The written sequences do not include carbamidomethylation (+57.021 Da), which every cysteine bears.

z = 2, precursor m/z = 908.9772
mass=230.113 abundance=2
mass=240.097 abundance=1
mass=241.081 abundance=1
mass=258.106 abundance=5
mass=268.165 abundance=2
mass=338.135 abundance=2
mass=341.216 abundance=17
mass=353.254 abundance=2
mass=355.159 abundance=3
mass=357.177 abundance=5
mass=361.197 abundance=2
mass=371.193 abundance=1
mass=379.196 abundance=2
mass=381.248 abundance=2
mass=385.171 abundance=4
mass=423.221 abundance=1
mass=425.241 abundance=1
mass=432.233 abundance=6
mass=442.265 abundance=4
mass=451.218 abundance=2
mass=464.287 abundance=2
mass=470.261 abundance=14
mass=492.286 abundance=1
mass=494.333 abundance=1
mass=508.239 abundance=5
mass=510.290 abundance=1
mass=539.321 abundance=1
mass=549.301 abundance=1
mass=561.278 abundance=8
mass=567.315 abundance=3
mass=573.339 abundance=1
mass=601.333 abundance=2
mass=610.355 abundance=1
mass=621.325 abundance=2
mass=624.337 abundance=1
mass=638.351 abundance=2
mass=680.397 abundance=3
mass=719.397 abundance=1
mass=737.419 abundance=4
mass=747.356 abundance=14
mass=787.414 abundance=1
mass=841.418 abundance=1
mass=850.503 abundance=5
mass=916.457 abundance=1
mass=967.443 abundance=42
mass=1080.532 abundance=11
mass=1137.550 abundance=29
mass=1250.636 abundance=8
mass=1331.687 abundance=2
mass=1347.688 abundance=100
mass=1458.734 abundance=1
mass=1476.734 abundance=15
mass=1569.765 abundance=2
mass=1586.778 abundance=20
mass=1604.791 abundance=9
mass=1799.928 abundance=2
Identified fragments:
m/z 361.197: y2 +WR
m/z 432.233: y3 +A
m/z 561.278: y4 +E
m/z 747.356: y5 +W
m/z 967.443: y7 +GY
m/z 1080.532: y8 +L
m/z 1137.550: y9 +G
m/z 1250.636: y10 +L
m/z 1347.688: y11 +P
m/z 1476.734: y12 +E
m/z 1604.791: y13 +Q
m/z 341.216: b3 +IVQ
m/z 470.261: b4 +E
m/z 567.315: b5 +P
m/z 680.397: b6 +L
m/z 737.419: b7 +G
m/z 850.503: b8 +L
m/z 1458.734: y12-H2O
m/z 1586.778: y13-H2O
m/z 549.301: b5-H2O
m/z 442.265: a4
m/z 539.321: a5
m/z 230.113: QE-CO internal
m/z 240.097: QE-H2O internal
m/z 258.106: QE internal
m/z 268.165: PLG internal
m/z 355.159: QEP internal
m/z 357.177: VQE internal
m/z 381.248: PLGL internal
m/z 601.333: PLGLGY internal
First choice: IVQEPLGLGYWEAWR [near certain, 99%]
Modifications: none; Theoretical neutral mass: 1815.9308 Da; Intensity explained: 88%; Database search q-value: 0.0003; Observed mass: 1815.940 Da; Residues the ladder does not order: I1-V2, G9-Y10, W14-R15

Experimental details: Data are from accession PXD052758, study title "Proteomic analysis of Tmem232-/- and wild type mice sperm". The sample originates from Mus musculus. Conditions of this sample: material: sperm from caudal epididymis; time: 8 weeks old; multiplexed genotypes: Tmem232 knockout and wild type. The peptides come from proteins digested with trypsin. Spectrometer: timsTOF Pro. Fragment m/z values are singly charged equivalents where a charge could be assigned, and as recorded otherwise.